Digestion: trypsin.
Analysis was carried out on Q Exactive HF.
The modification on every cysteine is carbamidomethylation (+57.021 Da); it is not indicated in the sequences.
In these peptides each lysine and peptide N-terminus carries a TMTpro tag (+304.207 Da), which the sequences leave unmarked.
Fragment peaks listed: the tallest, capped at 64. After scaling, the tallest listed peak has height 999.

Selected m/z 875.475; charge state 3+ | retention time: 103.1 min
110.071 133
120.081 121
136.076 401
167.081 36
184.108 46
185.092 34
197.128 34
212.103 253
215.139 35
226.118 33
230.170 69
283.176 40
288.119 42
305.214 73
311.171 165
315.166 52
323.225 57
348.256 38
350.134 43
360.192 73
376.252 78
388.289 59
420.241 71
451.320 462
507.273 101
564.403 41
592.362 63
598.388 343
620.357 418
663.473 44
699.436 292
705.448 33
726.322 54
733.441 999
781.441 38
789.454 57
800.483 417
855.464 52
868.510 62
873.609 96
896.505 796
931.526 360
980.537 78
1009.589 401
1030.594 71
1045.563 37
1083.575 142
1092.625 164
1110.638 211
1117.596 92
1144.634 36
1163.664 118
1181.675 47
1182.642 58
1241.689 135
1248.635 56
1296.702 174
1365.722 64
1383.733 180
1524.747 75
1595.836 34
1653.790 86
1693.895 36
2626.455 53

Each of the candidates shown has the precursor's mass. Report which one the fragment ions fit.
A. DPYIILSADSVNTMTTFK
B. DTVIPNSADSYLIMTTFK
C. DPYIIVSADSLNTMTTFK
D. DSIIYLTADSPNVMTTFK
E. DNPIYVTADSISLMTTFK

D (DSIIYLTADSPNVMTTFK). Count of matched b and y ions: 7 for A, 9 for B, 10 for C, 19 for D and 7 for E.

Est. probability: 0.99
Peaks accounted for:
733.441: b4
896.505: b5
451.320: y1
620.357: b3
800.483: y4
1009.589: b6
136.076: immonium Y
931.526: y5
598.388: y2
699.436: y3
212.103: int PN
1110.638: b7
1383.733: b10
1296.702: b9
311.171: int PNV
1092.625: b7-H2O
1241.689: y8
120.081: immonium F
1163.664: b8-H2O
507.273: b2
305.214: cleaved tag
1030.594: y6
420.241: b1
1365.722: b10-H2O
592.362: a3
868.510: a5
1181.675: b8
184.108: int PN-CO
288.119: int TAD
1693.895: b13
1144.634: y7
167.081: int SP-H2O
215.139: int LT
197.128: int LT-H2O
185.092: int SP
705.448: a4
Likely also present: ANITFEHMFEEVPIVIK, charge 3, m/z 875.82; its peaks: y2 564.403, y3 663.473, y5 873.609, b6 980.537, b7 1117.596, b8 1248.635, b10 1524.747, b11 1653.790